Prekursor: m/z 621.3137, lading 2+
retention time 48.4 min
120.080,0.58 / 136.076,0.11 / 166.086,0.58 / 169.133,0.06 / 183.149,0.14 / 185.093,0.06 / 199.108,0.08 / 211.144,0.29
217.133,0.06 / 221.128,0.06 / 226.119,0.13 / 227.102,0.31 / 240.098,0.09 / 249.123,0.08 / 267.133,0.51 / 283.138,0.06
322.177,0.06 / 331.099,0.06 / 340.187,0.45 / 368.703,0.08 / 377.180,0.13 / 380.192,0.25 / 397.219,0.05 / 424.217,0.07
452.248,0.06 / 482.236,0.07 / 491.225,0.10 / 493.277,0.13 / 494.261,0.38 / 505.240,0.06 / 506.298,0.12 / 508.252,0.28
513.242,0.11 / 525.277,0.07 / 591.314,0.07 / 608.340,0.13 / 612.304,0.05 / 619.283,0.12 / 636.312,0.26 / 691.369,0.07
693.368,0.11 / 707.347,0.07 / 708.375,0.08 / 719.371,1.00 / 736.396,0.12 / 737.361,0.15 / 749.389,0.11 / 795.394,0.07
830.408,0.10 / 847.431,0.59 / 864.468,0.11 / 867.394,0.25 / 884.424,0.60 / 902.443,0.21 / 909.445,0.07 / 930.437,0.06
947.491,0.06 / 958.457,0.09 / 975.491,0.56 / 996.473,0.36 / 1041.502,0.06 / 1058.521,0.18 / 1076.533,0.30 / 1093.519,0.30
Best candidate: LPEPGPQQQTF 98%
Modifications: none
Chemical formula: C56H84N14O18
Bonds covered: 8 of 10
Measured neutral mass: 1240.613 Da
Marked peaks: 166.086 = y1; 267.133 = y2; 902.443 = y8; 211.144 = b2; 340.187 = b3; 494.261 = b5; 591.314 = b6; 719.371 = b7; 847.431 = b8; 975.491 = b9; 1076.533 = b10; 249.123 = y2-H2O; 377.180 = y3-H2O; 505.240 = y4-H2O; 884.424 = y8-H2O; 322.177 = b3-H2O; 830.408 = b8-NH3; 958.457 = b9-NH3; 1058.521 = b10-H2O; 183.149 = a2; 947.491 = a9; 612.304 = prec-H2O(2+); 199.108 = int(PE-CO); 226.119 = int(PQ); 227.102 = int(PE); 283.138 = int(GPQ); 380.192 = int(PGPQ); 482.236 = int(PQQQ); 508.252 = int(PGPQQ); 636.312 = int(PGPQQQ); 120.080 = immonium F

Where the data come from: Species sampled: Homo sapiens. Experimental condition: strain: C1R.B*35:01; material: B-lymphoblastoid cells; genotype: transfected with HLA-B*35:01; treatment: uninfected; extract: HLA class I peptides immunopurified with W6/32 antibody; fraction: pool 4. The peptides were analyzed without enzymatic digestion. Acquisition instrument: Q Exactive.